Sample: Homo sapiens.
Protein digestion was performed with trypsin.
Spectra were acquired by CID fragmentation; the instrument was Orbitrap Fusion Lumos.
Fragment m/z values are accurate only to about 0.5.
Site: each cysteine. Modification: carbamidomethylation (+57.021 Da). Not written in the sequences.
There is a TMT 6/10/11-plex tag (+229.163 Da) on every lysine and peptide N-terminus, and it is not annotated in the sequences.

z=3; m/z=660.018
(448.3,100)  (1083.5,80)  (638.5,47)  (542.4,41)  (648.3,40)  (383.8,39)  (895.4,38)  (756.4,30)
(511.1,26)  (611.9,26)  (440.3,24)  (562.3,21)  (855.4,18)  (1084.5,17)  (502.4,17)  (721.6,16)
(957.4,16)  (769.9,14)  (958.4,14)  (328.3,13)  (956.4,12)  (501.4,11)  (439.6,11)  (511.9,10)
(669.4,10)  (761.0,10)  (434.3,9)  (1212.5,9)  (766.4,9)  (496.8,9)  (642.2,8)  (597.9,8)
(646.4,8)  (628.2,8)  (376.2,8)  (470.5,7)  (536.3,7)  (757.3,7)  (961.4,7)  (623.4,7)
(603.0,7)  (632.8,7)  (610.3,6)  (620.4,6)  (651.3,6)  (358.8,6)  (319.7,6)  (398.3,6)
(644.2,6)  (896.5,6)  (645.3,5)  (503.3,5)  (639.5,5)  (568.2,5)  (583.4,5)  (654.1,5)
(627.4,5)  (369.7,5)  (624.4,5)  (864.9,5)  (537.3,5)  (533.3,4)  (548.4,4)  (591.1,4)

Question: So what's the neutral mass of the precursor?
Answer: The neutral mass is 1977.032 Da, from (m/z − 1.00728) × 3.

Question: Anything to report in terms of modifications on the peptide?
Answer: No, nothing to report.

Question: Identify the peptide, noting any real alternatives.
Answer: ALSHQEPMVSTQPAPR
Reliability: secure, 99%
Not ruled out: none

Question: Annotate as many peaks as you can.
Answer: y4 (440.3) | y5 (568.2) | y6 (669.4) | y7 (756.4) | y8 (855.4) | y10 (1083.5) | y10^2 (542.4) | y11 (1212.5) | b3 (501.4) | b4 (638.5) | b4^2 (319.7) | b5 (766.4) | b5^2 (383.8) | b6 (895.4) | b6^2 (448.3) | b7^2 (496.8) | b8^2 (562.3) | b9^2 (611.9) | b12^2 (769.9) | y6-H2O (651.3) | y10-H2O^2 (533.3) | y11-H2O^2 (597.9) | b4-H2O (620.4) | b10-H2O^2 (646.4) | b12-H2O^2 (761.0) | a4 (610.3) | b4 isotope (639.5) | y7 isotope (757.3) | b6 isotope (896.5) | y10 isotope (1084.5)

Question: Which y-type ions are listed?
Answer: y4, y5, y6, y7, y8, y10 and y11.